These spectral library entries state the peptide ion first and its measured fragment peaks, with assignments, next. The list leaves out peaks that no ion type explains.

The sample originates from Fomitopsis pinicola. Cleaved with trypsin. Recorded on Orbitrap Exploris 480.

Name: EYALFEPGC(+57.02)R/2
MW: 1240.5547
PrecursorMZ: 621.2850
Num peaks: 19
120.081 34 immonium F
136.076 26 immonium Y
155.081 9 PG internal
157.134 9 AL-CO internal
175.119 29 y1
185.129 9 AL internal
233.164 8 LF-CO internal
261.162 8 LF internal
265.120 62 a2
275.102 11 b2-H2O
293.115 28 b2
346.140 23 b3-H2O
364.151 23 b3
472.199 14 y4-NH3
489.225 100 y4
618.265 35 y5
765.335 92 y6
878.417 38 y7
949.462 47 y8
Estimated probability: 0.99

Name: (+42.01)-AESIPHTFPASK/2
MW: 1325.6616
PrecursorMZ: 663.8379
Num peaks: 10
120.081 99 immonium F
129.102 100 y1-H2O
147.113 29 y1
243.098 53 b2
312.120 64 b3-H2O
330.131 67 b3
402.236 49 y4
442.733 36 y8++
650.349 24 y6
884.463 88 y8
Estimated probability: 0.99

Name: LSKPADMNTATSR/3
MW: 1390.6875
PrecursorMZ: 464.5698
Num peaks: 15
129.113 33 immonium R
175.119 61 y1
201.123 29 b2
262.152 27 y2
363.199 100 y3
417.214 21 y4-NH3
434.235 94 y4
523.237 22 y10-H2O++
532.241 22 y10++
535.282 74 y5
612.331 41 b6
632.307 30 y6-NH3
649.319 36 y6
1046.444 21 y10-NH3
1063.485 38 y10
Estimated probability: 0.99

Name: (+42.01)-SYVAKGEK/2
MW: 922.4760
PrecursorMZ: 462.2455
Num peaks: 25
129.102 24 y1-H2O
130.050 5 b1
130.086 8 y1-NH3
136.076 100 immonium Y
147.113 11 y1
200.140 6 AK internal
235.144 16 YV-CO internal
263.140 5 YV internal
265.119 2 a2
275.103 26 b2-H2O
276.156 3 y2
293.113 8 b2
315.166 4 y3-H2O
316.194 3 y6++
333.177 18 y3
364.188 2 a3
386.204 5 AKGE internal
392.182 5 b3
397.725 12 y7++
443.263 2 y4-H2O
514.299 3 y5-H2O
532.309 47 y5
631.376 32 y6
648.336 4 b6
794.445 8 y7
Estimated probability: 0.99

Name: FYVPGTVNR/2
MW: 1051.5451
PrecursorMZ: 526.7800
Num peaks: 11
120.080 51 immonium F
136.076 55 immonium Y
175.119 24 y1
283.144 81 a2
311.140 44 b2
322.182 21 y6++
444.735 10 y8-NH3++
546.301 20 y5
626.323 16 y6-NH3
643.353 100 y6
742.431 12 y7
Estimated probability: 0.99